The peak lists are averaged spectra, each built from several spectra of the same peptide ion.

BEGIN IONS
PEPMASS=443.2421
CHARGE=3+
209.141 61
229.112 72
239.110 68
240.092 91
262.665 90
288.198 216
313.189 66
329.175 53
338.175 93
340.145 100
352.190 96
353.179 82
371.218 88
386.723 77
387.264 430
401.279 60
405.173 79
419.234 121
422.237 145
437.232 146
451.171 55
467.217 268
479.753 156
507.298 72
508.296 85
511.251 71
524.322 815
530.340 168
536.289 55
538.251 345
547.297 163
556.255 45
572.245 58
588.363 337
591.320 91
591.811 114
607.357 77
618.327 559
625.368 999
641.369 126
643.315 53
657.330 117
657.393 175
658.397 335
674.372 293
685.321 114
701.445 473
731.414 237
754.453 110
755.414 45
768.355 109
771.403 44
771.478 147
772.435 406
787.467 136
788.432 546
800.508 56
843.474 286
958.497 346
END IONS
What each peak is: 288.198 = y2 +LR | 387.264 = y3 +V | 524.322 = y4 +H | 262.665 = y4²⁺ | 625.368 = y5 +T | 313.189 = y5²⁺ | 772.435 = y6 +F | 386.723 = y6²⁺ | 843.474 = y7 +A | 422.237 = y7²⁺ | 958.497 = y8 +D | 479.753 = y8²⁺ | 536.289 = y9²⁺ +L | 556.255 = b5 | 507.298 = y4-NH3 | 607.357 = y5-H2O | 755.414 = y6-NH3 | 591.320 = y10-H2O²⁺ | 591.811 = y10-NH3²⁺ | 239.110 = b2-H2O | 240.092 = b2-NH3 | 352.190 = b3-H2O | 353.179 = b3-NH3 | 467.217 = b4-H2O | 538.251 = b5-H2O | 685.321 = b6-H2O | 437.232 = p-H2O³⁺ | 229.112 = internal LD | 338.175 = internal THV
Proposed sequence: QQLDAFTHVLR [0.99]
PTMs: none
Chemical formula: C59H94N18O17
Matched intensity: 54%
Bond coverage: 8 of 10
Order not shown by the fragments: L10-R11

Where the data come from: Organism of origin: Zea mays. The fragmentation method was CID.